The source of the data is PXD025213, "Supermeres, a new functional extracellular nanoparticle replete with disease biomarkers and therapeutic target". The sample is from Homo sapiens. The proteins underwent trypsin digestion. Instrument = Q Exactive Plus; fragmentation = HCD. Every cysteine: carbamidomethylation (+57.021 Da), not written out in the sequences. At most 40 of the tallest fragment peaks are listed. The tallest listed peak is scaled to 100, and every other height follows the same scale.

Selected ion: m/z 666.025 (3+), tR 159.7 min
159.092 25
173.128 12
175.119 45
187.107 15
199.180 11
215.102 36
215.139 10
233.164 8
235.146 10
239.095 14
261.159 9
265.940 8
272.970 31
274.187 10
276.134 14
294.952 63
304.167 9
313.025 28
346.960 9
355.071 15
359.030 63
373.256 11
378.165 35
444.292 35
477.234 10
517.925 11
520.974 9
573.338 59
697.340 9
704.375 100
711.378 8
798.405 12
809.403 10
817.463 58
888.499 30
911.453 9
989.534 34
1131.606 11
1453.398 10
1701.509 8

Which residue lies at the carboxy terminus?
Arginine, i.e. R.

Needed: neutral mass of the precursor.
Multiplying (m/z − 1.00728) by 3 gives a neutral mass of 1995.053 Da.

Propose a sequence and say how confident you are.
VDYVLFQAATAIMEAVVR
Confidence: secure

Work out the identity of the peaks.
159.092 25 ?
173.128 12 ?
175.119 45 y1+
187.107 15 a2+
199.180 11 ?
215.102 36 b2+
215.139 10 ?
233.164 8 internal LF-CO
235.146 10 ?
239.095 14 ?
261.159 9 internal LF
265.940 8 ?
272.970 31 ?
274.187 10 y2+
276.134 14 internal FQ
294.952 63 ?
304.167 9 ?
313.025 28 ?
346.960 9 ?
355.071 15 ?
359.030 63 ?
373.256 11 y3+
378.165 35 b3+
444.292 35 y4+
477.234 10 b4+
517.925 11 ?
520.974 9 ?
573.338 59 y5+
697.340 9 ?
704.375 100 y6+
711.378 8 ?
798.405 12 ?
809.403 10 ?
817.463 58 y7+
888.499 30 y8+
911.453 9 ?
989.534 34 y9+
1131.606 11 y11+
1453.398 10 ?
1701.509 8 ?

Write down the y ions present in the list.
y1, y2, y3, y4, y5, y6, y7, y8, y9 and y11.